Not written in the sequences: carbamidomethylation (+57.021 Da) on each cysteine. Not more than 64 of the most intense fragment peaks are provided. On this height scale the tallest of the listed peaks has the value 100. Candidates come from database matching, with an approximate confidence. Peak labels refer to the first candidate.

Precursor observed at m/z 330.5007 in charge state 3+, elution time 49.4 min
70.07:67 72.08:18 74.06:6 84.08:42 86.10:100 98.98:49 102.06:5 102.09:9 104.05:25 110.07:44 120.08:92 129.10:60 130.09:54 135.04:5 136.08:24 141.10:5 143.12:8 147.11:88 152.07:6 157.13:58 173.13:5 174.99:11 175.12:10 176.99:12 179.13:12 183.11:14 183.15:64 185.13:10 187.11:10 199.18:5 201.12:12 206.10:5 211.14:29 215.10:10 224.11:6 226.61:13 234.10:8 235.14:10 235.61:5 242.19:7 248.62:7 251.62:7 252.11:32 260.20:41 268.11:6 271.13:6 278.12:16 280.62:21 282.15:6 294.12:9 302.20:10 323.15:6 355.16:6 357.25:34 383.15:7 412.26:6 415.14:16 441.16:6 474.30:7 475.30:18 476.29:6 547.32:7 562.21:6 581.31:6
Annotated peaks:
imm P	70.07
y1++	74.06
imm K-NH3	84.08
imm L/I	86.10
imm M	104.05
imm H	110.07
imm F	120.08
y1-H2O	129.10
y1-NH3	130.09
y1	147.11
y3++	179.13
internal PL-CO	183.15
internal PL	211.14
y2-H2O	242.19
y2	260.20
b3	268.11
y3	357.25
b4	415.14
b5	562.21
Candidate sequences:
1. GGH(ox)M(ox)FAPLK - possible, 45%

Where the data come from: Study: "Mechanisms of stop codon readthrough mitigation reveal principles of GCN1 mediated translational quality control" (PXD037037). The study's record names Caenorhabditis elegans and Homo sapiens. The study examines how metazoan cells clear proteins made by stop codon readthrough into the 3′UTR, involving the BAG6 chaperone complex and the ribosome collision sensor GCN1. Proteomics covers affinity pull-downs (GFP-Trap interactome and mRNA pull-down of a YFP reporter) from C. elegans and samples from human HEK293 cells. Enzyme used for proteolysis: trypsin. For these measurements the instrument was Q Exactive HF and fragmentation was done by HCD.